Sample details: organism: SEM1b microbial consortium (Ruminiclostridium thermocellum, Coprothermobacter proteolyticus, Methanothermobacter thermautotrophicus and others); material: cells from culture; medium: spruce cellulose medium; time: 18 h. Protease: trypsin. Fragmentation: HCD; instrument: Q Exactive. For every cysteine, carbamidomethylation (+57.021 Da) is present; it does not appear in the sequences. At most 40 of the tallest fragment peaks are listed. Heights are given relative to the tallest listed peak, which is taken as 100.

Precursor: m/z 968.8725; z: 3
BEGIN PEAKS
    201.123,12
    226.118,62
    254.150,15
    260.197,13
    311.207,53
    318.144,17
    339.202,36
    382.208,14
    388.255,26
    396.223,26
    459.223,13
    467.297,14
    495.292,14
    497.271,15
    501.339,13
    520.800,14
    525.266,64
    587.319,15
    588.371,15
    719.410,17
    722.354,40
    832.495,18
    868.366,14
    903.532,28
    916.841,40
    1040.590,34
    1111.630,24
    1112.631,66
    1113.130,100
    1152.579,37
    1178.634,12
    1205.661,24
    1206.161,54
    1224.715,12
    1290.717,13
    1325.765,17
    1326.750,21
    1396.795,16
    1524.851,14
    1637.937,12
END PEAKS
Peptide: GVPAGLGEPVFDKLQATLAHALMSIGAIK
Certainty: 0.99
Modifications: none; Chemical formula: C132H218N34O37S; Taxon: Acetivibrio thermocellus; Residues the ladder does not order: G1-V2, G7-E8, P9-K13, G26-A27, I28-K29
Labelled peaks: {"internal PAG": 226.118, "b3": 254.150, "y2": 260.197, "internal PAGL": 339.202, "b5": 382.208, "y4": 388.255, "internal PAGLG": 396.223, "internal PVFD": 459.223, "a6": 467.297, "b6": 495.292, "y5": 501.339, "y10^2": 520.800, "internal PAGLGE": 525.266, "internal PVFDK": 587.319, "y6": 588.371, "y7": 719.410, "y8": 832.495, "y9": 903.532, "y27^3": 916.841, "y10": 1040.590, "y11": 1111.630, "y21^2": 1112.631, "y21^2 isotope": 1113.130, "y23^2": 1205.661, "y23^2 isotope": 1206.161, "y12": 1224.715, "y25^2": 1290.717, "y13": 1325.765, "y14": 1396.795, "y15": 1524.851, "y16": 1637.937}